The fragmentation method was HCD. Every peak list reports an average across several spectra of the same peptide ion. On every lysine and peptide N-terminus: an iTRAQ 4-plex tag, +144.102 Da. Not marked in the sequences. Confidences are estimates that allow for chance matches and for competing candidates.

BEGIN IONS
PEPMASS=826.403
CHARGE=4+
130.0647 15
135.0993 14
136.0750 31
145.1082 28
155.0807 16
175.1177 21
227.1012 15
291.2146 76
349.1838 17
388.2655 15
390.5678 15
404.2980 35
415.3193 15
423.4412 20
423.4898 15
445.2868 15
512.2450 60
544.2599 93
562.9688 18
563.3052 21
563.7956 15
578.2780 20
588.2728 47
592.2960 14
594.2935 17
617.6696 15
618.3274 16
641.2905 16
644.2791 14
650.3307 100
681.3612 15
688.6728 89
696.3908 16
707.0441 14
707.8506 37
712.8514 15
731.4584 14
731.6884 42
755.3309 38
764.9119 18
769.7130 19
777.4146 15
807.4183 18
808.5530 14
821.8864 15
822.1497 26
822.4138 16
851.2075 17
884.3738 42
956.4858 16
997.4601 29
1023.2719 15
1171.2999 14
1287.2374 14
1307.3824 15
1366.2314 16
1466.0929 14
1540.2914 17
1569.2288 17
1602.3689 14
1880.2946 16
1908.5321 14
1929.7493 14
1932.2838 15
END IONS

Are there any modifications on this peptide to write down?
The answer is no.

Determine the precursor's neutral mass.
3301.583 Da, calculated as (m/z − 1.00728) × 4.

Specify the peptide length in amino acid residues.
Peptide length = 25 residues.

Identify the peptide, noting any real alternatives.
ANEEERVDVLDKFDDEILENEYSSR (confidence 99%)

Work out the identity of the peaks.
- 175.12: y1 +R
- 349.18: y3 +SS
- 512.25: y4 +Y
- 641.29: y5 +E
- 755.33: y6 +N
- 884.37: y7 +E
- 997.46: y8 +L
- 588.27: b4
- 544.26: b8^2
- 650.33: b10^2 +VL
- 707.85: b11^2 +D
- 562.97: b12^3 +K
- 688.67: b15^3 +FDD
- 731.69: b16^3 +E
- 822.15: p-17^4
- 136.08: Imm-Y
- 145.11: intact tag
- 563.31: b12^3 iso1
- 822.41: p-17^4 iso1

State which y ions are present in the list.
y1, y3, y4, y5, y6, y7 and y8.

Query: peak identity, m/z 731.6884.
The identity of the m/z 731.6884 peak is b16^3: the first 16 residues (ANEEERVDVLDKFDDE), charge 3+.